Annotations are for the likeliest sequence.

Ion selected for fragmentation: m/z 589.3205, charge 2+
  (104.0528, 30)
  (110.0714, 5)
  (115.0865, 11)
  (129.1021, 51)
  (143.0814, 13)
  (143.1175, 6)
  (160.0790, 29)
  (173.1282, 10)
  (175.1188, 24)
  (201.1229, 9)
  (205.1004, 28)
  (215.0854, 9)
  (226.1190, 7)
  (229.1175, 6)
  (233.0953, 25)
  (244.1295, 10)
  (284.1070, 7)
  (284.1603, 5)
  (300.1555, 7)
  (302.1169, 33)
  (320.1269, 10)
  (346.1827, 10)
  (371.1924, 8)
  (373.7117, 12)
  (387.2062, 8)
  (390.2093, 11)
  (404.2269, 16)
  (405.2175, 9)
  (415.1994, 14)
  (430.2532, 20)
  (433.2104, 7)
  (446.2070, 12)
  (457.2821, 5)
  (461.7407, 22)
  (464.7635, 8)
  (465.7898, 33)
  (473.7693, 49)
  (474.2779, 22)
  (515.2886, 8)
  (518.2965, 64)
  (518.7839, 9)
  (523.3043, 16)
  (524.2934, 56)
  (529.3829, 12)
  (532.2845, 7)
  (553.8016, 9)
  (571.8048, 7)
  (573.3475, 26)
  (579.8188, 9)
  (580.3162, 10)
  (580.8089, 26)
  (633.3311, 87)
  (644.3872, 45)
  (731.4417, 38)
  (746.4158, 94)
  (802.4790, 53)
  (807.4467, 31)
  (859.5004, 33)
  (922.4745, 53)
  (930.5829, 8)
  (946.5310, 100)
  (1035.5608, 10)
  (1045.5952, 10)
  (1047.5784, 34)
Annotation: y(1) +R at 175.12, y(3) +NG at 346.18, y(4) +K at 474.28, y(5) +V at 573.35, y(6) +A at 644.39, y(7) +Y at 807.45, y(7)++ at 404.23, y(8) +D at 922.47, y(8)++ at 461.74, y(9) +I at 1035.56, y(10)++ +A at 553.80, b(2) +AA at 143.08, b(4) +ID at 371.19, a(2) at 115.09, precursor-H2O++ at 580.32, precursor-NH3++ at 580.81, int AID at 300.16
Rank 1: AAIDYAVKNGR
Confidence: high, 99%
PTMs: none
Theoretical neutral mass: 1176.6251 Da
Error: +1.1 ppm
Backbone bonds with an ion: 9 of 10
Source protein: Isocitrate dehydrogenase [NADP] (Amuc_1880, B2UN83)
Neutral mass: 1176.626 Da
Order not fixed by the main ion series: N9-G10

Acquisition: Organism: Akkermansia muciniphila ATCC BAA-835. The proteins underwent trypsin digestion. The mass spectrometer used was Orbitrap Exploris 480, with HCD as the fragmentation method.